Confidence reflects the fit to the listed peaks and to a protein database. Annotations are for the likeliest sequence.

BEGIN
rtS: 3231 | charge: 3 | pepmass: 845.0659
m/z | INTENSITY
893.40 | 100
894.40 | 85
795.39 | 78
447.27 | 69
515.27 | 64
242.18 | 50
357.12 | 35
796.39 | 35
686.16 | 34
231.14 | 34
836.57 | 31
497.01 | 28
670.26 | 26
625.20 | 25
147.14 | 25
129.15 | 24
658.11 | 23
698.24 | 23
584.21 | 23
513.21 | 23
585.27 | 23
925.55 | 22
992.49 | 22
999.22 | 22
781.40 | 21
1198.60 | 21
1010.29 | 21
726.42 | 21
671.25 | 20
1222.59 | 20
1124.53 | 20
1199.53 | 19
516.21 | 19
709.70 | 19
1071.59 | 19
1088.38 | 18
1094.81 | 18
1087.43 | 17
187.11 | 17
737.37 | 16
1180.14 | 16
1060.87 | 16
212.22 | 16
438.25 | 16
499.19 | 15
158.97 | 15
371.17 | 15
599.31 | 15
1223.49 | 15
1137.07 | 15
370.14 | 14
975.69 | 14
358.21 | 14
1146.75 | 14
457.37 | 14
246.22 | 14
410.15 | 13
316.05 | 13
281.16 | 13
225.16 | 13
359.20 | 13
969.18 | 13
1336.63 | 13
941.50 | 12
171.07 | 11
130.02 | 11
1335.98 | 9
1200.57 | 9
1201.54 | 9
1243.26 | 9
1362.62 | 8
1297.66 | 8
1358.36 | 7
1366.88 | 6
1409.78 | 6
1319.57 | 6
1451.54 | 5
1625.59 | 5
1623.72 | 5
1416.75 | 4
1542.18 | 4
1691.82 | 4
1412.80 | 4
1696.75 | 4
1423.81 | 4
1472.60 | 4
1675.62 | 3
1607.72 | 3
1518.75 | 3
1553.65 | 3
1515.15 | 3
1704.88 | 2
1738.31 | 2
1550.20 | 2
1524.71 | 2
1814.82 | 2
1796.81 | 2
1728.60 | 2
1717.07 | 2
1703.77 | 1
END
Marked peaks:
mz,ion
147.14,y1+ +K
246.22,y2+ +V
515.27,y5+ +PAT
796.39,y7+ +NS[Phospho]
893.40,y8+ +P
447.27,y8++
992.49,y9+ +V
497.01,y9++
1222.59,y11+ +TE
1146.75,y21++
242.18,b2+ +IQ
370.14,b3+ +Q
457.37,b4+ +S
686.16,b6+ +DN
941.50,b9+ +PTG
1198.60,b11+ +EQ
1412.80,b13+ +IT
1010.29,b18++
129.15,y1-H2O+
795.39,y8-H3PO4+
1124.53,y11-H3PO4+
225.16,b2-NH3+
1524.71,b14-NH3+
1623.72,b15-NH3+
516.21,y5+ iso1
1199.53,b11+ iso1
1223.49,y11+ iso1
Possible identities:
1. IQQSDNPTGEQITEVPNS[Phospho]PATVK (confidence 0.98)
Mods: phosphorylation on S18
Molecular formula: C103H170N29O43P
Theoretical neutral mass: 2532.1745 Da
Error: +0.5 ppm
Cleavages seen: 14 of 22
Residues whose order the peaks leave open: I1-Q2, D5-N6, P7-G9, E10-Q11, N17-S18, P19-T21

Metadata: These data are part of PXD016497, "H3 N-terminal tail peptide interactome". The sample derives from Xenopus laevis. Conditions of this sample: material: egg extract; extract: biotinylated H3.3 N-terminal tail peptide pull-down, streptavidin beads. Digestion enzyme: trypsin. Instrument: Orbitrap Fusion (fragmentation by HCD). Low-resolution MS/MS; allow 0.5 m/z on fragment masses.